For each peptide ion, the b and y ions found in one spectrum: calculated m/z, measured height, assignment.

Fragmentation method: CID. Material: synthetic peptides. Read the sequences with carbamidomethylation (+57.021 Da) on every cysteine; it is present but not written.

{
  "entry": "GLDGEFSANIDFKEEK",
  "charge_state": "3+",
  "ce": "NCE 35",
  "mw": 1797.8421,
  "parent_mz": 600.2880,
  "mz": [171.113,267.150,276.155,286.140,340.684,343.161,398.198,405.198,472.204,511.761,533.293,547.280,590.796,619.272,664.330,697.833,706.304,728.851,757.362,777.341,795.388,814.876,826.876,891.384,1004.468,1119.495],
  "height": [1,1,1,2,1,1,1,1,3,1,1,2,7,1,23,1,1,5,19,1,1,100,1,1,1,1],
  "label": ["b(2)","y(4)++","y(2)","b(3)","y(5)++","b(4)","y(6)++","y(3)","b(5)","y(8)++","y(4)","y(9)++","y(10)++","b(6)","y(11)++","b(13)++","b(7)","y(12)++","y(13)++","b(8)","y(6)","y(14)++","b(15)++","b(9)","b(10)","b(11)"]
}

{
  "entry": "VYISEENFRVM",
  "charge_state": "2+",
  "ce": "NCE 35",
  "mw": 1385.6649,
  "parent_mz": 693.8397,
  "mz": [249.127,263.139,376.223,398.195,405.228,463.255,506.232,552.296,562.774,569.780,592.298,619.314,644.306,666.339,721.340,795.382,835.383,924.424,982.452,1011.456,1124.541,1138.553,1237.621,1287.604],
  "height": [24,50,17,1,45,9,3,26,52,80,11,100,13,34,6,39,9,22,16,80,47,58,10,1],
  "label": ["y(2)","b(2)","b(3)","y(6)++","y(3)","b(4)","y(8)++","y(4)","y(9)++","b(9)++","b(5)","b(10)++","y(10)++","y(5)","b(6)","y(6)","b(7)","y(7)","b(8)","y(8)","y(9)","b(9)","b(10)","y(10)"]
}

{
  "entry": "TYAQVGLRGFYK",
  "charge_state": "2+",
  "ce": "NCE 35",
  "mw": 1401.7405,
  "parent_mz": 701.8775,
  "mz": [265.118,310.176,336.155,392.229,420.740,445.248,457.245,464.214,470.274,473.759,514.266,534.303,547.293,563.282,569.822,620.304,628.825,651.354,670.367,733.388,783.451,840.473,889.489,939.541,946.510,1067.600,1093.579,1138.637,1256.642],
  "height": [21,13,9,1,1,1,5,9,4,3,22,13,3,9,66,7,2,12,26,1,8,100,16,42,5,18,38,33,30],
  "label": ["b(2)","y(2)","b(3)","y(6)++","y(7)++","b(8)++","y(3)","b(4)","y(8)++","b(9)++","y(4)","y(9)++","b(10)++","b(5)","y(10)++","b(6)","b(11)++","y(11)++","y(5)","b(7)","y(6)","y(7)","b(8)","y(8)","b(9)","y(9)","b(10)","y(10)","b(11)"]
}